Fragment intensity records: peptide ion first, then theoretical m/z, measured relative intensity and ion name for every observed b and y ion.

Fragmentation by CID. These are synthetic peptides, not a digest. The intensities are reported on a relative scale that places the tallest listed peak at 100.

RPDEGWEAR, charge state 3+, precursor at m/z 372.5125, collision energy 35
- 246.156 : 100 "y2"
- 435.691 : 93 "b7 2+"
- 555.252 : 85 "b5"
- 281.143 : 63 "y4 2+"
- 498.231 : 41 "b4"
- 254.161 : 41 "b2"
- 309.653 : 36 "y5 2+"
- 431.688 : 34 "y7 2+"
- 278.130 : 32 "b5 2+"
- 175.119 : 32 "y1"
- 561.278 : 31 "y4"
- 185.098 : 28 "b3 2+"
- 618.299 : 14 "y5"
- 741.331 : 11 "b6"
- 188.103 : 10 "y3 2+"
- 471.209 : 8 "b8 2+"
- 375.199 : 7 "y3"
- 249.619 : 6 "b4 2+"
- 480.215 : 5 "y8 2+"
- 870.374 : 1 "b7"
- 123.582 : 1 "y2 2+"
- 862.369 : 1 "y7"
- 369.188 : 1 "b3"

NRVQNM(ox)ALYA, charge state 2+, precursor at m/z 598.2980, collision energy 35
- 553.774 : 100 "b9 2+"
- 943.478 : 40 "b8"
- 253.118 : 19 "y2"
- 472.243 : 15 "b8 2+"
- 498.278 : 4 "b4"
- 830.394 : 4 "b7"
- 759.357 : 2 "b6"
- 698.318 : 2 "y6"
- 925.445 : 2 "y8"
- 415.701 : 2 "b7 2+"
- 271.151 : 1 "b2"
- 366.202 : 1 "y3"
- 437.239 : 1 "y4"
- 584.275 : 1 "y5"
- 370.220 : 1 "b3"
- 612.321 : 1 "b5"
- 826.376 : 1 "y7"
- 380.182 : 1 "b6 2+"

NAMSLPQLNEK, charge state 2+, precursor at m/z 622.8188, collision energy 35
- 728.394 : 100 "y6"
- 928.510 : 52 "y8"
- 1059.550 : 20 "y9"
- 841.478 : 18 "y7"
- 530.279 : 18 "y9 2+"
- 517.244 : 18 "b5"
- 614.297 : 15 "b6"
- 317.128 : 12 "b3"
- 404.160 : 7 "b4"
- 390.198 : 6 "y3"
- 565.797 : 5 "y10 2+"
- 855.439 : 5 "b8"
- 1098.525 : 4 "b10"
- 503.282 : 3 "y4"
- 969.482 : 2 "b9"
- 186.087 : 2 "b2"
- 276.155 : 2 "y2"
- 742.355 : 2 "b7"
- 631.341 : 1 "y5"
- 316.174 : 1 "y5 2+"
- 421.243 : 1 "y7 2+"
- 1130.587 : 1 "y10"
- 364.701 : 1 "y6 2+"

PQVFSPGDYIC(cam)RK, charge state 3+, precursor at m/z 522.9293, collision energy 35
- 671.335 : 100 "y11 2+"
- 621.800 : 41 "y10 2+"
- 504.750 : 36 "y8 2+"
- 226.119 : 18 "b2"
- 735.364 : 16 "y12 2+"
- 370.200 : 15 "y5 2+"
- 548.266 : 15 "y9 2+"
- 463.245 : 9 "y3"
- 325.187 : 8 "b3"
- 828.389 : 6 "b8"
- 739.392 : 5 "y5"
- 576.329 : 5 "y4"
- 1008.493 : 3 "y8"
- 559.287 : 3 "b5"
- 710.838 : 2 "b12 2+"
- 472.255 : 2 "b4"
- 288.668 : 2 "y4 2+"
- 427.713 : 2 "y6 2+"
- 456.224 : 2 "y7 2+"
- 911.440 : 2 "y7"
- 991.452 : 1 "b9"
- 303.214 : 1 "y2"
- 1095.525 : 1 "y9"
- 713.362 : 1 "b7"
- 656.340 : 1 "b6"
- 854.419 : 1 "y6"
- 232.126 : 1 "y3 2+"
- 1242.594 : 1 "y10"
- 1104.536 : 1 "b10"
- 147.113 : 1 "y1"